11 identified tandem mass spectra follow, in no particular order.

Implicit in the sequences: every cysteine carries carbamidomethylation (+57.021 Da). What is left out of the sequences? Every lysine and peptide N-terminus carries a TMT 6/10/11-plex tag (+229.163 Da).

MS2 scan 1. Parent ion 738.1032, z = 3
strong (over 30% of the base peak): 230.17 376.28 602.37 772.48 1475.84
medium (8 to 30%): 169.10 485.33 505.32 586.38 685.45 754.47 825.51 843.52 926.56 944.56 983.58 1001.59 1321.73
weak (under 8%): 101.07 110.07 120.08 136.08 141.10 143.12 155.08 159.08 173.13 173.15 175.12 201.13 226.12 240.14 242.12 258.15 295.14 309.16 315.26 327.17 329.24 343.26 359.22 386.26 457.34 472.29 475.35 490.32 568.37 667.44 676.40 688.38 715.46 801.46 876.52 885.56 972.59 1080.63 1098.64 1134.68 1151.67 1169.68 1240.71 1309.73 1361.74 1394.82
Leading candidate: VGVTVSATGPAASLGIPEK, almost certain, 99%
Molecular formula: C93[13C]8H172N22[15N]2O30
Mass error: -0.1 ppm
Backbone bonds with an ion: 17 of 18
From protein: ABC transporter substrate-binding protein (H16_A3655, Q0K5K9)
Protein positions: 27-45
Measured neutral mass: 2211.288 Da
Ions assigned: internal-PA-CO (141.10) | internal-GP (155.08) | internal-SA (159.08) | internal-PA (169.10) | internal-VT-CO (173.13) | internal-VT (201.13) | internal-GPA (226.12) | whole tag (230.17) | internal-PAA (240.14) | internal-GVT (258.15) | internal-ATGP (327.17) | b1 (329.24) | y1 (376.28) | b2 (386.26) | a3 (457.34) | b3 (485.33) | y2 (505.32) | b4-H2O (568.37) | b4 (586.38) | y3 (602.37) | b5-H2O (667.44) | y12-H2O^2 (676.40) | b5 (685.45) | y4 (715.46) | b6-H2O (754.47) | b6 (772.48) | b7-H2O (825.51) | b7 (843.52) | y6 (885.56) | b8-H2O (926.56) | b8 (944.56) | y7 (972.59) | b9-H2O (983.58) | b9 (1001.59) | b10-H2O (1080.63) | b10 (1098.64) | b11-H2O (1151.67) | b11 (1169.68) | b12 (1240.71) | b13-H2O (1309.73)

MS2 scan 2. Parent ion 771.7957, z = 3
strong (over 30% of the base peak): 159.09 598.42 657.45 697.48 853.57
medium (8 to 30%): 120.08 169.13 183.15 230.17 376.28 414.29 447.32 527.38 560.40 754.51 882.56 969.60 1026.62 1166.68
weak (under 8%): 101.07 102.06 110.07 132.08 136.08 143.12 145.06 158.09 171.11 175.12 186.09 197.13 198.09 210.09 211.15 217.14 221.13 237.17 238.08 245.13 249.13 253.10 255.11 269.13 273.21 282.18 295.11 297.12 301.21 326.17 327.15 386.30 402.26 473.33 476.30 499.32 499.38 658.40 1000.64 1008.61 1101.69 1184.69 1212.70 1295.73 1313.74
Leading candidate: ALIAVGQSGWTFPVPLAK, almost certain, 99%
Molecular formula: C105[13C]8H179N23[15N]2O26
Mass error: -0.4 ppm
Backbone bonds with an ion: 16 of 17
From protein: DUF2950 domain-containing protein (H16_B2075, Q0JZG7)
Protein positions: 104-121
Measured neutral mass: 2312.365 Da
Ions assigned: imm Q (101.07) | imm F (120.08) | internal-AV-CO (143.12) | internal-SG (145.06) | internal-GQ-CO (158.09) | imm W (159.09) | internal-PV-CO (169.13) | internal-AV (171.11) | internal-PL-CO (183.15) | internal-GQ (186.09) | internal-PV (197.13) | internal-PL (211.15) | internal-FP-CO (217.14) | internal-TF-CO (221.13) | whole tag (230.17) | internal-FP (245.13) | internal-TF (249.13) | a1 (273.21) | internal-PLA (282.18) | b1 (301.21) | y1 (376.28) | a2 (386.30) | b2 (414.29) | y2 (447.32) | a3 (499.38) | b3 (527.38) | y3 (560.40) | b4 (598.42) | y4 (657.45) | b5 (697.48) | b6 (754.51) | y6 (853.57) | b7 (882.56) | b8 (969.60) | y7 (1000.64) | b9-H2O (1008.61) | b9 (1026.62) | y8 (1101.69) | b10 (1212.70) | b11-H2O (1295.73) | b11 (1313.74)

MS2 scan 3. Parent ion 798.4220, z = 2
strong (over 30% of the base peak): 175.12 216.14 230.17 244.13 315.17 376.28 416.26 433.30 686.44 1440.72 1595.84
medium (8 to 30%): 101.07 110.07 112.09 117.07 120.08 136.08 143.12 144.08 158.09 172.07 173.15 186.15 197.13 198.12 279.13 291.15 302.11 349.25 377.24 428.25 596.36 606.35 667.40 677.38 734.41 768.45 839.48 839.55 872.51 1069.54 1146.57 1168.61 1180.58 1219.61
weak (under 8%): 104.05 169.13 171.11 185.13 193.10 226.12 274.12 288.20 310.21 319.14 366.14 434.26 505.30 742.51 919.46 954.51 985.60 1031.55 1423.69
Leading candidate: FGATAGPYADQIR, almost certain, 99%
Molecular formula: C69[13C]4H111N18[15N]O21
Mass error: -0.8 ppm
Backbone bonds with an ion: 9 of 12
From protein: Lipoprotein (H16_B2232, Q0JZ10)
Protein positions: 37-49
Measured neutral mass: 1594.829 Da
Ions assigned: imm Q (101.07) | imm R-NH3 (112.09) | imm F (120.08) | imm Y (136.08) | y1-NH3 (158.09) | y1 (175.12) | whole tag (230.17) | y2 (288.20) | a1 (349.25) | b1 (377.24) | y3 (416.26) | b2 (434.26) | b3 (505.30) | b4 (606.35) | b5 (677.38) | b6 (734.41) | y8 (919.46) | b10 (1180.58) | y12 (1219.61) | prec (1595.84)

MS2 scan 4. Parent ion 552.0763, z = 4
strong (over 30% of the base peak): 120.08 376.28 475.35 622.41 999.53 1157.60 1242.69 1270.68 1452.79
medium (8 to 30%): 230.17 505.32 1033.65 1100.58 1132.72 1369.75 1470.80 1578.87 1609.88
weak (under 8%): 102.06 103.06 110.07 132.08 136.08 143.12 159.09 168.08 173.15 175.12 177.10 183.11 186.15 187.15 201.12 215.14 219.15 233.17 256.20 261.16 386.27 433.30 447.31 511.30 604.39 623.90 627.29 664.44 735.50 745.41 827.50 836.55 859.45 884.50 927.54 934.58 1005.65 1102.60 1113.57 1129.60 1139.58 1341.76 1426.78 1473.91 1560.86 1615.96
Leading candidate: RPICQDTGIVTIFVK, almost certain, 99%
Molecular formula: C94[13C]8H171N23[15N]2O26S
Mass error: +0.2 ppm
Backbone bonds with an ion: 12 of 14
From protein: Fumarate hydratase class I (fumA, Q0K8Q6)
Protein positions: 63-77
Measured neutral mass: 2204.276 Da
Ions assigned: imm F (120.08) | internal-VT-H2O (183.11) | internal-TI-CO (187.15) | internal-VT (201.12) | internal-TI (215.14) | whole tag (230.17) | internal-IF-CO (233.17) | internal-IF (261.16) | y1 (376.28) | b1 (386.27) | y2 (475.35) | y3 (622.41) | y4 (735.50) | y5 (836.55) | b5 (884.50) | b6 (999.53) | b7 (1100.58) | a8 (1129.60) | b8-H2O (1139.58) | b8 (1157.60) | a9 (1242.69) | b9 (1270.68) | a10 (1341.76) | b10 (1369.75) | b11-H2O (1452.79) | b11 (1470.80) | y12 (1609.88)

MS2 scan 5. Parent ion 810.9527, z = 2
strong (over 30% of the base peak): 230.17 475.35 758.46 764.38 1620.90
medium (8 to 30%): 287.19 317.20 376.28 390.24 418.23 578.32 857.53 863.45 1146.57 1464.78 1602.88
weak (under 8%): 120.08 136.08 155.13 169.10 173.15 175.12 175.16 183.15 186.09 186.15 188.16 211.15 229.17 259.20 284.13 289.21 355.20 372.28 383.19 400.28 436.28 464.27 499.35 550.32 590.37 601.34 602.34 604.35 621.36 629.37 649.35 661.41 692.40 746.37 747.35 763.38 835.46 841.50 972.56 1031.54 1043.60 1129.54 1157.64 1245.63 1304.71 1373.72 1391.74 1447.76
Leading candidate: SFNADVPADVK, almost certain, 99%
Molecular formula: C67[13C]8H119N15[15N]2O22
Mass error: -1.0 ppm
Backbone bonds with an ion: 10 of 10
From protein: ABC-type transporter, periplasmic component (H16_A0935, Q0KD40)
Protein positions: 313-323
Measured neutral mass: 1619.891 Da
Ions assigned: imm F (120.08) | internal-PA (169.10) | internal-NA (186.09) | whole tag (230.17) | internal-PAD (284.13) | a1 (289.21) | b1 (317.20) | y1 (376.28) | internal-ADVP (383.19) | a2 (436.28) | b2 (464.27) | y2 (475.35) | a3 (550.32) | b3 (578.32) | y3 (590.37) | a4 (621.36) | b4 (649.35) | y4 (661.41) | b5-H2O (746.37) | b5-NH3 (747.35) | y5 (758.46) | b5 (764.38) | a6 (835.46) | y6 (857.53) | b6 (863.45) | y7 (972.56) | b8 (1031.54) | y8 (1043.60) | b9-NH3 (1129.54) | b9 (1146.57) | y9 (1157.64) | b10 (1245.63) | y10 (1304.71) | prec (1620.90)

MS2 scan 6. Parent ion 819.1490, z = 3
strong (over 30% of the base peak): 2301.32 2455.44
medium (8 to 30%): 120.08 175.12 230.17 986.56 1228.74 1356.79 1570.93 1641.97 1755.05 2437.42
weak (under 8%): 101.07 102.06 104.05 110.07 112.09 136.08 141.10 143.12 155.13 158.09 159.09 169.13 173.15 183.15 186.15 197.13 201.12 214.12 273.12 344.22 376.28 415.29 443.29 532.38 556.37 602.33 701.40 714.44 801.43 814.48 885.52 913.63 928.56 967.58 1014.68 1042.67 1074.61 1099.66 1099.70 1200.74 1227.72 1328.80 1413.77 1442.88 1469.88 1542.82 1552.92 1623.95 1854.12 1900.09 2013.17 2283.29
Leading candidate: NVLKEGEQITALVVNVDR, almost certain, 99%
Molecular formula: C102[13C]8H189N27[15N]2O33
Mass error: +1.6 ppm
Backbone bonds with an ion: 14 of 17
From protein: 30S ribosomal protein S1 (rpsA, Q0KDH6)
Protein positions: 498-515
Measured neutral mass: 2454.425 Da
Ions assigned: imm Q (101.07) | imm E (102.06) | imm R-NH3 (112.09) | y1-NH3 (158.09) | y1 (175.12) | internal-VN (214.12) | whole tag (230.17) | y2-NH3 (273.12) | b1 (344.22) | a2 (415.29) | b2 (443.29) | b3 (556.37) | y5 (602.33) | y6 (701.40) | y7 (814.48) | y8 (885.52) | b4 (913.63) | y9 (986.56) | a5 (1014.68) | b5 (1042.67) | y10 (1099.66) | b6 (1099.70) | a7 (1200.74) | y11 (1227.72) | b7 (1228.74) | a8 (1328.80) | b8 (1356.79) | y13 (1413.77) | b9 (1469.88) | y14 (1542.82) | b10-H2O (1552.92) | b10 (1570.93) | b11-H2O (1623.95) | b11 (1641.97) | b12 (1755.05) | b13 (1854.12) | y15 (1900.09) | y16 (2013.17) | prec (2455.44)

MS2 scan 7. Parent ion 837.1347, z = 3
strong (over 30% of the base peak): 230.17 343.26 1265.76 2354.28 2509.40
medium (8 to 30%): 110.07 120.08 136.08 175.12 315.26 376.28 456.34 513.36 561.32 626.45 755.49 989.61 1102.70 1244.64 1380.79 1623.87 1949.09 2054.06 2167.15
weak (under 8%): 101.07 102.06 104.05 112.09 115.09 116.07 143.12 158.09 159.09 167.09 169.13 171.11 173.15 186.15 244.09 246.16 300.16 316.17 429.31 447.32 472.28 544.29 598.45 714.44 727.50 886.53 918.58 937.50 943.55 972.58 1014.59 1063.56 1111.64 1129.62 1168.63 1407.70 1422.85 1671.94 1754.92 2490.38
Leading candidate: IIGLEMGADDYLAKPFAAR, almost certain, 99%
Molecular formula: C109[13C]8H187N25[15N]2O31S
Mass error: +0.3 ppm
Backbone bonds with an ion: 16 of 18
From protein: Response regulator (H16_B1785, Q0K0A7)
Protein positions: 94-112
Measured neutral mass: 2508.382 Da
Ions assigned: imm E (102.06) | imm M (104.05) | imm R-NH3 (112.09) | imm F (120.08) | imm Y (136.08) | internal-IG-CO (143.12) | y1-NH3 (158.09) | internal-IG (171.11) | y1 (175.12) | whole tag (230.17) | internal-GAD (244.09) | y2 (246.16) | internal-GLE (300.16) | a1 (315.26) | internal-PFA (316.17) | b1 (343.26) | internal-AK (429.31) | b2 (456.34) | b3 (513.36) | y5-NH3 (544.29) | y5 (561.32) | a4 (598.45) | b4 (626.45) | a5 (727.50) | b5 (755.49) | b6 (886.53) | y6 (918.58) | b7 (943.55) | y7-NH3 (972.58) | y7 (989.61) | b8 (1014.59) | y8 (1102.70) | b9 (1129.62) | b10 (1244.64) | y9 (1265.76) | y10 (1380.79) | b11 (1407.70) | y13 (1623.87) | y14 (1754.92) | b14 (1949.09) | y17 (2054.06) | y18 (2167.15) | prec (2509.40)

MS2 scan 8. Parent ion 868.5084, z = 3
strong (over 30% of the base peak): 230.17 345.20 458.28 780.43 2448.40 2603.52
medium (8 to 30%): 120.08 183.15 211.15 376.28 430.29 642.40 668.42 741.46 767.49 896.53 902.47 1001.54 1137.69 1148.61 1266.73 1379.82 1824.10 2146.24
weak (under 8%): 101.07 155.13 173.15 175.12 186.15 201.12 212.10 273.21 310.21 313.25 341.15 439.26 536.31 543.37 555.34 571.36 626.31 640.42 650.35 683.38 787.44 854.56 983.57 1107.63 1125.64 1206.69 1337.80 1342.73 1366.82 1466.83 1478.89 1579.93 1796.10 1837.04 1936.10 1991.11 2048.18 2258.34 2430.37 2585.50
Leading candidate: DIPIVEQTVLEKPFCK, almost certain, 99%
Molecular formula: C111[13C]12H202N23[15N]3O32S
Mass error: +0.8 ppm
Backbone bonds with an ion: 15 of 15
From protein: Intracellular poly(3-hydroxybutyrate) depolymerase (phaZ1, Q0KCI0)
Protein positions: 73-88
Measured neutral mass: 2602.503 Da
Ions assigned: imm Q (101.07) | imm F (120.08) | internal-IP-CO (183.15) | internal-TV (201.12) | internal-IP (211.15) | whole tag (230.17) | internal-PIV (310.21) | b1 (345.20) | y1 (376.28) | a2 (430.29) | internal-PIVE (439.26) | b2 (458.28) | y2 (536.31) | b3 (555.34) | a4 (640.42) | b4 (668.42) | y3 (683.38) | b5 (767.49) | y4 (780.43) | b6 (896.53) | b8-H2O (1107.63) | b8 (1125.64) | y5 (1137.69) | b9-H2O (1206.69) | y6 (1266.73) | b10 (1337.80) | y7 (1379.82) | b11 (1466.83) | y8 (1478.89) | y9 (1579.93) | a12 (1796.10) | b12 (1824.10) | y11 (1837.04) | y12 (1936.10) | y14 (2146.24) | prec (2603.52)

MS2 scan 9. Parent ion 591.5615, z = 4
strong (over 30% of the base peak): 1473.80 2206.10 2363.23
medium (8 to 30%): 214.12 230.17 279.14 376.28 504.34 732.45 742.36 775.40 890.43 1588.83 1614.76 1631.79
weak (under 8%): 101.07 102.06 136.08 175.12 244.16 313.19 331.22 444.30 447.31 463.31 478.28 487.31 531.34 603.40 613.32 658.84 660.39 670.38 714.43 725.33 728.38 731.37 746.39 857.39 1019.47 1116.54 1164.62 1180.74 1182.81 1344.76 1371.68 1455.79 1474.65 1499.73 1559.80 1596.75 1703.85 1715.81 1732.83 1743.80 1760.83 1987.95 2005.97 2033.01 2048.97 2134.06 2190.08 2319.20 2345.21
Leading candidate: TISEDDERRGQDEVQK, almost certain, 99%
Molecular formula: C91[13C]8H165N27[15N]2O37
Mass error: +1.6 ppm
Backbone bonds with an ion: 11 of 15
From protein: Ribosome-recycling factor (frr, Q0KA19)
Protein positions: 148-163
Measured neutral mass: 2362.217 Da
Ions assigned: imm Q (101.07) | imm E (102.06) | whole tag (230.17) | y2-NH3^2 (244.16) | b1 (331.22) | y1 (376.28) | b2 (444.30) | y2-NH3 (487.31) | y2 (504.34) | b3 (531.34) | y3 (603.40) | b4 (660.39) | y4-H2O (714.43) | y4 (732.45) | b5 (775.40) | b6 (890.43) | b7 (1019.47) | y9 (1344.76) | b10-NH3 (1371.68) | y10-H2O (1455.79) | y10 (1473.80) | b11-NH3 (1499.73) | y11 (1588.83) | b12-NH3 (1614.76) | b12 (1631.79) | y12 (1703.85) | a13 (1732.83) | b13-NH3 (1743.80) | b13 (1760.83) | b15 (1987.95) | y15 (2033.01) | prec (2363.23)

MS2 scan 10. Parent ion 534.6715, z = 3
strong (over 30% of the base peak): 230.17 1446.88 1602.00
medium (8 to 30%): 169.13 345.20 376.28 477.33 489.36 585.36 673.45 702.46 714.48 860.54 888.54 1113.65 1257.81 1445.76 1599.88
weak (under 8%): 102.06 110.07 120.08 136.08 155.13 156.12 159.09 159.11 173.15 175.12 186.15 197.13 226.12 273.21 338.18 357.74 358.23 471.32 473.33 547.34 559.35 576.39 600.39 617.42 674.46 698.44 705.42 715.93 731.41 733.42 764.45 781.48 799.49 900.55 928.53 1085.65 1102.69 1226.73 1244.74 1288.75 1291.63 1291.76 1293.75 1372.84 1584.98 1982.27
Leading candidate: DKWPQLK, almost certain, 99%
Molecular formula: C67[13C]12H127N14[15N]3O17
Mass error: +1.1 ppm
Backbone bonds with an ion: 6 of 6
From protein: Cysteine synthase (cysK4, Q0JYL4)
Protein positions: 190-196
Measured neutral mass: 1600.993 Da
Ions assigned: imm W (159.09) | whole tag (230.17) | b1 (345.20) | y4^2 (357.74) | y1 (376.28) | y2 (489.36) | y3-NH3 (600.39) | y3 (617.42) | a2 (674.46) | b2 (702.46) | y4 (714.48) | a3 (860.54) | b3 (888.54) | y5 (900.55) | a5 (1085.65) | b5 (1113.65) | b6 (1226.73) | y6 (1257.81) | prec (1602.00)

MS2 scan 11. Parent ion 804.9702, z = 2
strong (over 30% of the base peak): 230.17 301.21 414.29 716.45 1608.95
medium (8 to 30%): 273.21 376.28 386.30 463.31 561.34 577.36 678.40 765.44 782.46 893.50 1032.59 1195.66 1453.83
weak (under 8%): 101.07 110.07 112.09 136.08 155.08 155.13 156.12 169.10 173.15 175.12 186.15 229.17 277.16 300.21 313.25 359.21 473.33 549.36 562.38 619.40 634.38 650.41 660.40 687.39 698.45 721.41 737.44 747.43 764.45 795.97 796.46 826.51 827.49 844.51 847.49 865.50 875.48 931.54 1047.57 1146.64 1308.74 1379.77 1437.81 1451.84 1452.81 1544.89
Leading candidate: ALYTSQPGVSK, almost certain, 99%
Molecular formula: C67[13C]8H123N15[15N]2O21
Mass error: -1.9 ppm
Backbone bonds with an ion: 10 of 10
Measured neutral mass: 1607.926 Da
Ions assigned: imm Q (101.07) | imm Y (136.08) | internal-PG (155.08) | whole tag (230.17) | a1 (273.21) | internal-LY (277.16) | b1 (301.21) | y1 (376.28) | a2 (386.30) | b2 (414.29) | y2 (463.31) | a3 (549.36) | y3 (562.38) | b3 (577.36) | y4 (619.40) | a4 (650.41) | b4-H2O (660.40) | b4 (678.40) | y5-H2O (698.45) | y5 (716.45) | a5 (737.44) | b5-H2O (747.43) | b5 (765.44) | prec-H2O^2 (795.97) | prec-NH3^2 (796.46) | y6-H2O (826.51) | y6-NH3 (827.49) | y6 (844.51) | a6 (865.50) | b6-H2O (875.48) | b6 (893.50) | y7 (931.54) | y8 (1032.59) | b8 (1047.57) | b9 (1146.64) | y9 (1195.66) | y10 (1308.74) | prec (1608.95)

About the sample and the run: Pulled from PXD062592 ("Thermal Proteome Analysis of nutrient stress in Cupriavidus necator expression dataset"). This sample is of Cupriavidus necator H16 origin. Cells lysed in urea or heated over a 30–100 °C gradient then lysed; tryptic digestion, TMT-10plex labelling for thermal profiling; nano-LC C18, 300 min gradient; Q Exactive positive mode, top-12 DDA HCD; MaxQuant search. Enzyme used for proteolysis: trypsin. What were the spectra measured on? Q Exactive. Where isotope peaks gave a fragment's charge, it was converted to its singly charged m/z.